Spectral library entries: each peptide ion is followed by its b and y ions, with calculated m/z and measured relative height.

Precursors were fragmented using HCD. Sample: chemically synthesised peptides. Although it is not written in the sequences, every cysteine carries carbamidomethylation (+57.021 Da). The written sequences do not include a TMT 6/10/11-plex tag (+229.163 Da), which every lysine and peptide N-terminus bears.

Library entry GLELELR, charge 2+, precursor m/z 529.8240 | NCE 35
175.119 17 y1
287.192 2 b1
288.203 43 y2
400.276 2 b2
529.318 18 b3
530.330 100 y4
642.402 6 b4
771.445 16 b5
772.456 5 y6
884.529 2 b6

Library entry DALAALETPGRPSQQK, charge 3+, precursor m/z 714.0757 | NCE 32
345.197 33 b1
416.234 17 b2
529.318 33 b3
563.830 17 y8^2
600.355 33 b4
614.354 100 y9^2
662.875 33 b11^2
671.393 33 b5
770.936 17 y12^2
784.477 17 b6
806.454 33 y13^2
816.478 33 y5
898.515 17 y15^2
913.519 33 b7

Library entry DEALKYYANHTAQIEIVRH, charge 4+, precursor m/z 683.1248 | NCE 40
156.077 100 y1
312.178 2 y2
345.197 19 b1
411.246 3 y3
474.240 5 b2
508.313 21 b5^2
524.330 5 y4
545.277 3 b3
555.300 5 b10^3
588.982 3 b11^3
589.845 17 b6^2
602.333 2 y10^2
653.373 9 y5
658.361 6 b4
671.376 21 b7^2
706.895 19 b8^2
763.916 43 b9^2
766.457 8 y6
832.446 3 b10^2
894.516 8 y7
965.553 8 y8
1066.600 5 y9
1209.657 4 b17^2

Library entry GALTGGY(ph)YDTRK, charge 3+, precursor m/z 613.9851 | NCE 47
266.692 8 y2^2
287.192 35 b1
317.216 100 y3^2
358.229 68 b2
376.276 59 y1
456.261 2 y5^2
471.313 40 b3
532.377 2 y2
572.361 17 b4
629.382 14 b5
633.424 17 y3
634.797 3 y8^2
685.321 2 y9^2
686.403 32 b6
732.840 2 b11^2
929.433 5 b7
1207.523 3 b9
1268.587 2 y8

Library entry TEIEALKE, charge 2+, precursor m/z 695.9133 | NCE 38
331.218 41 b1
460.260 100 b2
505.318 52 y2
573.345 35 b3
618.402 30 y3
622.387 7 b7^2
689.440 43 y4
702.387 50 b4
773.424 42 b5
818.482 28 y5
886.508 26 b6
931.566 12 y6
1060.609 10 y7

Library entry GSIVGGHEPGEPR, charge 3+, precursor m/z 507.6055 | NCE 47
175.119 38 y1
272.172 100 y2
287.192 9 b1
374.224 56 b2
401.214 1 y3
419.243 3 b7^2
458.236 9 y4
483.764 1 b8^2
487.308 67 b3
532.290 2 b9^2
555.289 60 y5
586.376 29 b4
643.398 53 b5
684.331 5 y6
700.419 67 b6
935.433 3 y9
1034.501 1 y10

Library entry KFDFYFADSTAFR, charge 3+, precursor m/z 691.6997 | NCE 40
175.119 25 y1
294.218 5 b1^2
322.187 3 y2
367.752 4 b2^2
393.224 4 y3
425.265 100 b3^2
494.272 3 y4
498.800 20 b4^2
580.331 23 b5^2
581.304 44 y5
587.428 2 b1
653.865 13 b6^2
689.384 7 b7^2
696.331 5 y6
746.897 20 b8^2
767.368 12 y7
790.414 4 b9^2
849.523 7 b3
914.437 10 y8
996.592 2 b4
1077.500 4 y9
1159.655 1 b5
1224.568 8 y10
1339.595 2 y11
1486.664 1 y12

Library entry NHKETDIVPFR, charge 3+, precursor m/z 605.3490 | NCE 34
175.119 39 y1
344.213 12 b1
419.240 16 y3
419.769 8 b3^2
481.272 5 b2
484.290 12 b4^2
518.309 5 y4
534.814 5 b5^2
592.327 100 b6^2
631.393 36 y5
648.869 25 b7^2
667.388 7 y9^2
698.403 30 b8^2
735.917 12 y10^2
746.420 5 y6
746.930 3 b9^2
820.464 15 b10^2
847.467 6 y7
976.510 5 y8

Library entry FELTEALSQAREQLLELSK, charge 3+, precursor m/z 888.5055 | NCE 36
376.276 54 y1
377.239 65 b1
463.308 71 y2
506.281 92 b2
576.392 75 y3
619.365 50 b3
672.906 8 y9^2
705.434 63 y4
708.425 14 y10^2
720.413 31 b4
738.406 22 b11^2
772.454 9 y11^2
802.928 17 b12^2
815.970 25 y12^2
818.518 58 y5
849.456 70 b5
866.957 23 b13^2
872.512 19 y13^2
908.031 84 y14^2
920.493 74 b6
923.499 24 b14^2
931.603 31 y6
972.552 39 y15^2
980.041 25 b15^2
1023.076 69 y16^2
1033.577 61 b7
1044.562 81 b16^2
1059.661 21 y7
1079.618 81 y17^2
1101.104 29 b17^2
1120.609 23 b8
1144.139 73 y18^2
1144.620 100 b18^2
1188.704 24 y8
1248.667 11 b9
1319.704 11 b10
1415.842 4 y10
1475.806 4 b11
1630.932 5 y12
1845.991 3 b14

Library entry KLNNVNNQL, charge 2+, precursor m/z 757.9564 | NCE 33
260.160 8 y2
374.203 6 y3
464.803 28 b4^2
488.246 4 y4
514.337 36 b5^2
571.358 45 b6^2
587.428 12 b1
628.380 77 b7^2
692.409 100 b8^2
700.512 7 b2
814.555 6 b3
928.598 16 b4
1027.666 15 b5
1141.709 14 b6
1255.752 10 b7

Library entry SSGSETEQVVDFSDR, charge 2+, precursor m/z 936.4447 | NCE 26
175.119 56 y1
317.202 15 b1
377.178 5 y3
404.234 8 b2
461.256 5 b3
524.246 100 y4
548.288 5 b4
639.273 11 y5
677.330 15 b5
738.342 10 y6
778.378 7 b6
837.410 7 y7
907.421 21 b7
965.469 15 y8
1035.479 14 b8
1134.548 17 b9
1195.559 13 y10
1233.616 17 b10
1324.602 4 y11
1348.643 68 b11
1468.655 6 y13
1555.687 8 y14
1697.770 22 b14